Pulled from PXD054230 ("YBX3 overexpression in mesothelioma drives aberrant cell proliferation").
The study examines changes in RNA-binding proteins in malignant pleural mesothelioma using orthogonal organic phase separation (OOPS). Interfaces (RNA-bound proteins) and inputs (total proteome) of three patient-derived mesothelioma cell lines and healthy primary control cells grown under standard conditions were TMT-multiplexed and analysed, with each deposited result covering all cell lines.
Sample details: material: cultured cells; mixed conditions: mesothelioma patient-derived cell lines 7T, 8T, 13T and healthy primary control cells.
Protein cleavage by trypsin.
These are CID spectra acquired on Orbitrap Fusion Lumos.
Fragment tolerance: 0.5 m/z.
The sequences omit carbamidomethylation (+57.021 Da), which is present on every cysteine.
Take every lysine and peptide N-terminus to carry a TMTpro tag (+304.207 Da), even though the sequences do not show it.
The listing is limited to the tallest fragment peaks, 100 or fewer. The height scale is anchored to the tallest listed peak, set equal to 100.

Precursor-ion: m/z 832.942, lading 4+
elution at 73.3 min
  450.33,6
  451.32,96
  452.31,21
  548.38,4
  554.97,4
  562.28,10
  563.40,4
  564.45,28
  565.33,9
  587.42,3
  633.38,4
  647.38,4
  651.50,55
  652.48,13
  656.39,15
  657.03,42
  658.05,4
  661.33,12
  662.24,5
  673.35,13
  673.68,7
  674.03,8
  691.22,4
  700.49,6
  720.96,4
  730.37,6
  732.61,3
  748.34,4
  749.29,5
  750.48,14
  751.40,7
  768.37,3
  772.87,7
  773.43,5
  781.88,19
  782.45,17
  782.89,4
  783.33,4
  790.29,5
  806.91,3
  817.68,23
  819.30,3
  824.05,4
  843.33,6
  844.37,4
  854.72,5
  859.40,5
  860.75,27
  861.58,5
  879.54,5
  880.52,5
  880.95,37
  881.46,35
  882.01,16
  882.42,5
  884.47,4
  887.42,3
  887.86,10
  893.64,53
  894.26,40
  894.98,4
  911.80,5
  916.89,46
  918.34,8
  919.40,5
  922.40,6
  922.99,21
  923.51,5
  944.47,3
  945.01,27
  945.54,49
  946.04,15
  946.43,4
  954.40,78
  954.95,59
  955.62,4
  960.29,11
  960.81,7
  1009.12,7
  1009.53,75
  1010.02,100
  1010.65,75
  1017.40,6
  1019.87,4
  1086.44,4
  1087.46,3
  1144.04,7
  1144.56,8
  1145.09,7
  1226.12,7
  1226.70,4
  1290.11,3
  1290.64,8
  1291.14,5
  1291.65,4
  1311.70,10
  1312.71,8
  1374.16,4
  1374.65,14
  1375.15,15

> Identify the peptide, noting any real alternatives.
KDGSCGVSYVVQEPGDYEVSIK (prob. 99%)

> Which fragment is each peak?
y1 at 451.32, y1 M+1 at 452.31, y2 at 564.45, y2 M+1 at 565.33, y3 at 651.50, y3 M+1 at 652.48, y9++ at 656.39, b7++ at 657.03, y4 at 750.48, y4 M+1 at 751.40, b9++ at 781.88, y5 at 879.54, b11++ at 880.95, b12++ at 945.01, y15++ at 1009.12, b13++ at 1010.02, b16++ at 1144.56, y9 at 1311.70

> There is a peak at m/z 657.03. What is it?
You are looking at b7++ at m/z 657.03, which corresponds to the first 7 residues (KDGSCGV), charge 2+.